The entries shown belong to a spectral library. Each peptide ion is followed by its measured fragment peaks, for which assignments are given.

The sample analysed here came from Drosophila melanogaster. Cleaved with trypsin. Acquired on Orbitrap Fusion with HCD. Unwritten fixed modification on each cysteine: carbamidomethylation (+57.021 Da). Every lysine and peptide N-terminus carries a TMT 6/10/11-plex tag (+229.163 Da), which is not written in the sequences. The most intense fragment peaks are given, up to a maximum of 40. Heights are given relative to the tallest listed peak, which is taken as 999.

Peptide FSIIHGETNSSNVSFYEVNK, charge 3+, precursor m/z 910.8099
110.071 / 655 immonium H, 136.076 / 155 immonium Y, 175.118 / 215, 180.142 / 157,
227.961 / 640, 230.170 / 829 tag ion, 246.798 / 145, 247.334 / 135,
270.958 / 134, 376.276 / 373 y1, 381.212 / 153, 414.253 / 157 b5++,
442.763 / 193 b6++, 470.757 / 270, 490.319 / 351 y2, 507.286 / 240 b7++,
548.801 / 159 b8-H2O++, 549.359 / 174 a3, 577.354 / 463 b3, 589.388 / 223 y3,
686.068 / 150, 690.437 / 999 b4, 692.856 / 193 b11-H2O++, 701.858 / 162 b11++,
718.429 / 259 y4, 727.366 / 166, 749.875 / 158 b12-H2O++, 762.858 / 139,
799.603 / 151, 827.497 / 360 b5, 842.922 / 150 b14-H2O++, 858.496 / 333,
881.493 / 344 y5, 941.213 / 189, 1028.563 / 157 y6, 1115.590 / 450 y7,
1144.223 / 160, 1247.579 / 138, 1356.882 / 147, 2240.136 / 265
Chance of being right: 0.99